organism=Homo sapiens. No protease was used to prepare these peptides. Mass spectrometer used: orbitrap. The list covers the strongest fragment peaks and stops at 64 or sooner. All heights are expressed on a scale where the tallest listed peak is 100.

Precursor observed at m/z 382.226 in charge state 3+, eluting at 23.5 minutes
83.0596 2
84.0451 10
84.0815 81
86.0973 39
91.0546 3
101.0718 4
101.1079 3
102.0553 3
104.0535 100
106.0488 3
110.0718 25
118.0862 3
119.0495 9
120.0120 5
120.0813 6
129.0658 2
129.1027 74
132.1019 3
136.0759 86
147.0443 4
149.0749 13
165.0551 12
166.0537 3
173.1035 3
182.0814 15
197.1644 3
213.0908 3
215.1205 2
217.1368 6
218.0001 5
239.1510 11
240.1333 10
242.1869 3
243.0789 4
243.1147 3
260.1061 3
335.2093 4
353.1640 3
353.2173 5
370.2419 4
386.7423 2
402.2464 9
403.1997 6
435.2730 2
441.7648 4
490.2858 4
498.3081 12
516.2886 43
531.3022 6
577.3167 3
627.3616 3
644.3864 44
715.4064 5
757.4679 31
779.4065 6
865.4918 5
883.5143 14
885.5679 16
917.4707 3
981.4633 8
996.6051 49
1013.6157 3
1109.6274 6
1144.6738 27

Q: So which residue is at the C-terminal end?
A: Leucine or isoleucine, L/I.

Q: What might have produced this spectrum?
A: MQKLKNNRL, 99%

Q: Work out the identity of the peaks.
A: 84.05 [Q-NH3 immonium], 84.08 [K-NH3 immonium], 86.10 [L/I immonium], 101.07 [Q immonium], 101.11 [K immonium], 104.05 [M immonium], 132.10 [y1], 243.08 [b2-NH3], 260.11 [b2], 370.24 [int QKL], 402.25 [y3], 516.29 [y4], 627.36 [y5-NH3], 644.39 [y5], 757.47 [y6], 885.57 [y7], 1013.62 [y8]

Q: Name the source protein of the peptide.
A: Interferon-induced helicase C domain-containing protein 1 (IFIH1, Q9BYX4), residues 463 to 471.

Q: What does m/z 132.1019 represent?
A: m/z 132.1019 = y1; the last residue (L), charge 1+.

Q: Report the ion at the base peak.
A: m/z 104.0535 is assigned as M immonium, that is, the immonium ion of methionine.

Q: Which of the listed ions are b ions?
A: b2.